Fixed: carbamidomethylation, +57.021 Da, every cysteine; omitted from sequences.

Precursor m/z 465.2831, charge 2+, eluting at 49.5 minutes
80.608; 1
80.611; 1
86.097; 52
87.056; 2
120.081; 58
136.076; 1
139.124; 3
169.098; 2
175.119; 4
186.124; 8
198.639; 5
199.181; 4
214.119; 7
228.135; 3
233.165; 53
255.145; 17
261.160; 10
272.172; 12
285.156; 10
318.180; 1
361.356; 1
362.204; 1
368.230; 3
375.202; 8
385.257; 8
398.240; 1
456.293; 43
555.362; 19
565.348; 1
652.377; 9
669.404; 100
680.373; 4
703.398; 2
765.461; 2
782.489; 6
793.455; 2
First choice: FINVALPR - 99%
PTMs: none
Chemical formula: C44H72N12O10
Error: +2.4 ppm
Matched intensity: 94%
Bonds covered: 7 of 7
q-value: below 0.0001
Neutral mass: 928.552 Da
Interpreted peaks:
| m/z | ion |
|---|---|
| 175.119 | y1+ |
| 272.172 | y2+ |
| 385.257 | y3+ |
| 456.293 | y4+ |
| 555.362 | y5+ |
| 669.404 | y6+ |
| 782.489 | y7+ |
| 261.160 | b2+ |
| 375.202 | b3+ |
| 255.145 | y2-NH3+ |
| 368.230 | y3-NH3+ |
| 652.377 | y6-NH3+ |
| 765.461 | y7-NH3+ |
| 233.165 | a2+ |
| 186.124 | internal-NV-CO |
| 214.119 | internal-NV |
| 228.135 | internal-IN |
| 285.156 | internal-NVA |
| 398.240 | internal-INVA |
| 86.097 | L/I immonium |
| 87.056 | N immonium |
| 120.081 | F immonium |

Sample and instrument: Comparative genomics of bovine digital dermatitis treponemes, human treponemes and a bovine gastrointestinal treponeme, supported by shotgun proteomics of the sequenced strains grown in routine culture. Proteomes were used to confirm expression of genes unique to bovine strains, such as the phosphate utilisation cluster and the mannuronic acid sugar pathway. Sample details: organism: Treponema phagedenis; material: cell pellet. The sample was digested using trypsin. Note that the instrument was Q Exactive.